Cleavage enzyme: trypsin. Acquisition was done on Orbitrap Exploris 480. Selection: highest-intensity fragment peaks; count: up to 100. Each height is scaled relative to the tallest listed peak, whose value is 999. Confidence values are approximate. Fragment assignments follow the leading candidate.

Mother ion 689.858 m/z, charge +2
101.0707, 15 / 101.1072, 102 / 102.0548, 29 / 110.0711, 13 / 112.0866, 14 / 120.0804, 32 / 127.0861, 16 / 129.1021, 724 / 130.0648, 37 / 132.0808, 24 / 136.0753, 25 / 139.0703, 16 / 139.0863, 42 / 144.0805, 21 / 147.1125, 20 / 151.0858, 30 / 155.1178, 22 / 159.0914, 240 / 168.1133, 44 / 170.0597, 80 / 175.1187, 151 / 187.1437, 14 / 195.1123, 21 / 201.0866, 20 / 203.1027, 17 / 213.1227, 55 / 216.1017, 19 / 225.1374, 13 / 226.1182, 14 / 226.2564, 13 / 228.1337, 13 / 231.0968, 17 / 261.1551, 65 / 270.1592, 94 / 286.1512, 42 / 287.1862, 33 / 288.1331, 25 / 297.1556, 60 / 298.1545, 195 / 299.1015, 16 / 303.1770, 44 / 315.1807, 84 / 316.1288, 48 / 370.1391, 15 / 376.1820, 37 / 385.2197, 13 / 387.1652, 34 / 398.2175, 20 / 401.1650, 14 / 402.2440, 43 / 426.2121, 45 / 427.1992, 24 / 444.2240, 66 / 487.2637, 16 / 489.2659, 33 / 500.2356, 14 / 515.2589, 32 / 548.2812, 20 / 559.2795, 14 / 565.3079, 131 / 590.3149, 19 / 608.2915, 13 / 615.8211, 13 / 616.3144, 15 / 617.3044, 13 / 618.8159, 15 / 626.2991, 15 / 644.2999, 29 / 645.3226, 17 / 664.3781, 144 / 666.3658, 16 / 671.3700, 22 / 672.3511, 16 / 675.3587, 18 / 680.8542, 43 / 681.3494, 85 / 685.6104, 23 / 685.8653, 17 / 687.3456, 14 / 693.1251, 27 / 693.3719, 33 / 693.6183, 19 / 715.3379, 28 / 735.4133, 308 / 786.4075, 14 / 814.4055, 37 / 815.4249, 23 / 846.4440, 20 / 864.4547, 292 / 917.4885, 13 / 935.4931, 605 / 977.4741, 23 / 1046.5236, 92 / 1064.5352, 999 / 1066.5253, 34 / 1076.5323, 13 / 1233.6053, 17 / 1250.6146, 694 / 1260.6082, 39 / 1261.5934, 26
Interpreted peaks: 175.1187 y1 +R | 303.1770 y2 +Q | 402.2440 y3 +V | 565.3079 y4 +Y | 664.3781 y5 +V | 735.4133 y6 +A | 864.4547 y7 +E | 935.4931 y8 +A | 1064.5352 y9 +E | 1250.6146 y10 +W | 315.1807 b2 +KW | 444.2240 b3 +E | 515.2589 b4 +A | 644.2999 b5 +E | 715.3379 b6 +A | 814.4055 b7 +V | 977.4741 b8 +Y | 1076.5323 b9 +V | 286.1512 y2-NH3 | 385.2197 y3-NH3 | 548.2812 y4-NH3 | 846.4440 y7-H2O | 917.4885 y8-H2O | 1046.5236 y9-H2O | 298.1545 b2-NH3 | 426.2121 b3-H2O | 427.1992 b3-NH3 | 101.1072 a1 | 287.1862 a2 | 487.2637 a4 | 687.3456 a6 | 786.4075 a7 | 680.8542 prec-H2O++ | 681.3494 prec-NH3++ | 201.0866 internal EA | 228.1337 internal VQ | 288.1331 internal WE-CO | 316.1288 internal WE | 387.1652 internal WEA | 401.1650 internal EAEA | 101.0707 imm. Q | 102.0548 imm. E | 112.0866 imm. R-NH3 | 136.0753 imm. Y | 159.0914 imm. W
Shortlist: {"KWEAEAVYVQR": "99%"}
Modifications: none | Formula: C63H95N17O18 | Theoretical neutral mass: 1377.7041 Da | Bond coverage: 10 of 10